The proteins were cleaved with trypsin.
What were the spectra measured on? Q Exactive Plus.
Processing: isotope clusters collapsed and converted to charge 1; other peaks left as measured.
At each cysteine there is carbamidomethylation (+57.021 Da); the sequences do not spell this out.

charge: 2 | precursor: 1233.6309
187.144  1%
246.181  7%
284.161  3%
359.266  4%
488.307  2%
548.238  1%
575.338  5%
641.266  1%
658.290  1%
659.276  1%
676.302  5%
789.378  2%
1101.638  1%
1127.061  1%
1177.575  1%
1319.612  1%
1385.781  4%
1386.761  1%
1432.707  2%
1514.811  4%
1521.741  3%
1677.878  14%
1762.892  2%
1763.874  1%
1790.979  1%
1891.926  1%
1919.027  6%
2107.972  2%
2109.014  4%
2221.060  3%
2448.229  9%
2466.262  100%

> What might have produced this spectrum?
ITSMDQIYENGLRIQESEIVK
Certainty: secure
Could also be: none close

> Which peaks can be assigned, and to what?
{"y2": 246.181, "y3": 359.266, "y4": 488.307, "y5": 575.338, "y9": 1101.638, "y12": 1385.781, "y13": 1514.811, "y14": 1677.878, "y15": 1790.979, "y16": 1919.027, "b5": 548.238, "b6": 676.302, "b7": 789.378, "b13": 1521.741, "b15": 1762.892, "b16": 1891.926, "b18": 2107.972, "b19": 2221.060, "b3-H2O": 284.161, "b6-H2O": 658.290, "b6-NH3": 659.276, "a2": 187.144, "precursor": 2466.262}

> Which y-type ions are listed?
y2, y3, y4, y5, y9, y12, y13, y14, y15 and y16.

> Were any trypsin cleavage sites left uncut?
1 (after R13).

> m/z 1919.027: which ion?
The peak at m/z 1919.027 is the ion y16, which here means the last 16 residues (QIYENGLRIQESEIVK), charge 1+.

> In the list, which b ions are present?
b5, b6, b7, b13, b15, b16, b18 and b19.